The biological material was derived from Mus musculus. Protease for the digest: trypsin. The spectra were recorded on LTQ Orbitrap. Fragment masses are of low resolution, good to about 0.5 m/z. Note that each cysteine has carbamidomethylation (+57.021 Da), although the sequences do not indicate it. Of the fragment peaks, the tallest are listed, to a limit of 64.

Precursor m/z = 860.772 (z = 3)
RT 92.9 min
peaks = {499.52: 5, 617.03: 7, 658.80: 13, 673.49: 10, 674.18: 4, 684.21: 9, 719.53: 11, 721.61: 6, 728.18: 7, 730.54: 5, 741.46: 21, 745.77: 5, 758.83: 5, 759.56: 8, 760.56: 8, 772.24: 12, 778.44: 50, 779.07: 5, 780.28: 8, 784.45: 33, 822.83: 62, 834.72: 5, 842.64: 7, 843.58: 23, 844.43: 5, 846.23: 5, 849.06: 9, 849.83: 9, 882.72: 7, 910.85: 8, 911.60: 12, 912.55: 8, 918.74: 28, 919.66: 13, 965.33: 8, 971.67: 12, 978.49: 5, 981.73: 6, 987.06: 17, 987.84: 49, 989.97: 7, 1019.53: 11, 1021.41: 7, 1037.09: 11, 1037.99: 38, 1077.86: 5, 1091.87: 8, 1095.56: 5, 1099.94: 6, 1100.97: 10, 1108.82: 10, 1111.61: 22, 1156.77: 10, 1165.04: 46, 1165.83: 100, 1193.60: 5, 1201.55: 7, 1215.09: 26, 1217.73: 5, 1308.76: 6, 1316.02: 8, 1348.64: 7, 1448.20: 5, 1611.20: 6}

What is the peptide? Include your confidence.
DDEFTHLYTLIVR(+6.02)PDNTYEVK(+6.02) 99%

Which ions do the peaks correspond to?
759.56 → y6
971.67 → y8
617.03 → y10 2+
673.49 → y11 2+
918.74 → y15 2+
987.06 → y16 2+
658.80 → y16 3+
1037.99 → y17 2+
784.45 → y19 3+
822.83 → y20 3+
1021.41 → b8
1348.64 → b11
911.60 → b15 2+
1100.97 → b18 2+
1165.04 → b19 2+
741.46 → y6-H2O or y18 3+

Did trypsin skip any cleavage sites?
It has none.

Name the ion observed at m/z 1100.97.
You are looking at b18 2+ at m/z 1100.97, which corresponds to the first 18 residues (DDEFTHLYTLIVRPDNTY), charge 2+.